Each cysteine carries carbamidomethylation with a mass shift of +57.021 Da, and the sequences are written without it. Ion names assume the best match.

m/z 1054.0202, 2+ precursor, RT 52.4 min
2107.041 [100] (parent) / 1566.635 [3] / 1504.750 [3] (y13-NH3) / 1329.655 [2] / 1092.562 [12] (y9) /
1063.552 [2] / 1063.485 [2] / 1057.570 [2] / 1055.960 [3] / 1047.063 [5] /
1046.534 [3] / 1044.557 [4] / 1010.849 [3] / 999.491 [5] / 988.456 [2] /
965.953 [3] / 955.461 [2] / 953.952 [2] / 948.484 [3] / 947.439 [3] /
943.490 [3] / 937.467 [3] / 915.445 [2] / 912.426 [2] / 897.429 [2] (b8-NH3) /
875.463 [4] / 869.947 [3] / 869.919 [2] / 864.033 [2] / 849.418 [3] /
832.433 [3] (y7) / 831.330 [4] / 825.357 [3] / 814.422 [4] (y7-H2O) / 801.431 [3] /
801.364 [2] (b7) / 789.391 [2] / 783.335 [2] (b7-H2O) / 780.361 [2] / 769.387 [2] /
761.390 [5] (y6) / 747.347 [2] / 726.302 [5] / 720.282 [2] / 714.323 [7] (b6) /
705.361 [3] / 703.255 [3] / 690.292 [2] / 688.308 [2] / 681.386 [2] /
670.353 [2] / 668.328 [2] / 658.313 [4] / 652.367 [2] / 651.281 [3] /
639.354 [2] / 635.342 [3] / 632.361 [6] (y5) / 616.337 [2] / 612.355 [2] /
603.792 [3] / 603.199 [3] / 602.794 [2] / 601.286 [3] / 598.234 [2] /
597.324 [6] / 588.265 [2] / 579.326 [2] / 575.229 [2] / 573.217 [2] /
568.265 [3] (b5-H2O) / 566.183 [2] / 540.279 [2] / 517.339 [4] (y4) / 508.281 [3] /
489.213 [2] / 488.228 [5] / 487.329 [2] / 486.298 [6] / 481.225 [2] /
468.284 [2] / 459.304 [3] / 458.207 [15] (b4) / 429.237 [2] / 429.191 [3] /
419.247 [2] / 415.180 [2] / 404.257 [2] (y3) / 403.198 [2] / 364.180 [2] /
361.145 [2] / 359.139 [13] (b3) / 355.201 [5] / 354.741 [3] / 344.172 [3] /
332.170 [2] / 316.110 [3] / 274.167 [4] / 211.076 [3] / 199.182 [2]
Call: (fo)-AQMVQQSLTPYAEDLKEK
Posterior probability: 90%
Calculated monoisotopic mass: 2106.0303 Da
Cleavages seen: 10 of 17
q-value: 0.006
Neutral mass: 2106.026 Da
Residues whose order the peaks leave open: A1-M3, L8-T9, P10-Y11, K16-K18

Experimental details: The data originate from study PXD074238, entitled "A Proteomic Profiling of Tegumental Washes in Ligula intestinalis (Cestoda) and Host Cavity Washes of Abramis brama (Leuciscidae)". Sample details: extract: PBS wash with protease inhibitors. The protein sample was treated with trypsin for digestion. For these measurements the instrument was timsTOF Pro.